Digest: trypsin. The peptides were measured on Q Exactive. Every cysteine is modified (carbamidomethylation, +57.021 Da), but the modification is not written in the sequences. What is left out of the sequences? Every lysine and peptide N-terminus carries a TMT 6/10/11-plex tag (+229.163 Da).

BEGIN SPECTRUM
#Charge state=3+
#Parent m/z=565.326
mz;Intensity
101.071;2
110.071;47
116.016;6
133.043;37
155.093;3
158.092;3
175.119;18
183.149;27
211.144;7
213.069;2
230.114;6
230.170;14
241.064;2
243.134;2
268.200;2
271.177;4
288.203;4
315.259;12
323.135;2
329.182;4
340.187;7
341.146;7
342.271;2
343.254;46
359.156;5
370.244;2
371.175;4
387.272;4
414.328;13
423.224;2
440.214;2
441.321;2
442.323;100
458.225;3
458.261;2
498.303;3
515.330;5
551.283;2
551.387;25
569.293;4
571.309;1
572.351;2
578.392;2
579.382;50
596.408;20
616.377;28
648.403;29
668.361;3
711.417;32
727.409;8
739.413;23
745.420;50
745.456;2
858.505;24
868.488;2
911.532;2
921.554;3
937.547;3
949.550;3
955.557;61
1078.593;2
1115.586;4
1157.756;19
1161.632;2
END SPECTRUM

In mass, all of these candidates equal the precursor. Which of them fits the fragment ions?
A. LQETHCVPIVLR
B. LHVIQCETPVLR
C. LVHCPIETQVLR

Answer: C
Totals of matched b and y ions: 4 for A, 6 for B and 15 for C.

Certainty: 99%
Assignments: {"y1": 175.119, "y2": 288.203, "y3": 387.272, "y4": 515.330, "y5": 616.377, "y6": 745.420, "y7": 858.505, "y8": 955.557, "y9": 1115.586, "b1": 343.254, "b2": 442.323, "b3": 579.382, "b4": 739.413, "b6": 949.550, "b7": 1078.593, "y1-NH3": 158.092, "y2-NH3": 271.177, "y3-NH3": 370.244, "y4-NH3": 498.303, "y6-H2O": 727.409, "y8-H2O": 937.547, "b8-H2O": 1161.632, "a1": 315.259, "a2": 414.328, "a3": 551.387, "a4": 711.417, "a6": 921.554, "PI-CO internal": 183.149, "PI internal": 211.144, "TQ internal": 230.114, "IE internal": 243.134, "TQV internal": 329.182, "PIE internal": 340.187, "ETQ-H2O internal": 341.146, "ETQ internal": 359.156, "CPI internal": 371.175, "ETQV internal": 458.225, "PIETQ internal": 569.293, "PIETQV internal": 668.361, "Q immonium": 101.071, "H immonium": 110.071, "C(cam) immonium": 133.043, "whole tag": 230.170}